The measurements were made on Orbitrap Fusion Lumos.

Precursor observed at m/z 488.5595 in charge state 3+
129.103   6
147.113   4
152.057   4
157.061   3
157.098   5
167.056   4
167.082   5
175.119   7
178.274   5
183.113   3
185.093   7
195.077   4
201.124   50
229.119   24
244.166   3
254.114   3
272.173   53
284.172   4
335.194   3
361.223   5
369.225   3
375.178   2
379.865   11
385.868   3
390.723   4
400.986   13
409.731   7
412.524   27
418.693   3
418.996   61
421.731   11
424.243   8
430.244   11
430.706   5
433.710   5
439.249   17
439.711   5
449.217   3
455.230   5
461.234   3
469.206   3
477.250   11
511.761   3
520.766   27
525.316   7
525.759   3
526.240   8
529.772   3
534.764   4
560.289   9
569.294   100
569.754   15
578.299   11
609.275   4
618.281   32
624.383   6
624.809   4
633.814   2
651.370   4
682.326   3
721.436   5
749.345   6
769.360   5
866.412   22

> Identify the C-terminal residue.
Arginine, R.

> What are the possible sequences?
1. VEPSSQSPGRS(ph)PR	95%

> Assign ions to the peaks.
175.119,y1
272.173,y2
749.345,y6
375.178,y6^2
418.693,y7^2
526.240,y9^2
569.754,y10^2
618.281,y11^2
412.524,y11^3
229.119,b2
651.370,y6-98
477.250,y9-98^2
520.766,y10-98^2
569.294,y11-98^2
609.275,y11-18^2
633.814,y12-98^2
201.124,a2
157.098,int. PS-28
167.082,int. PS-18
185.093,int. PS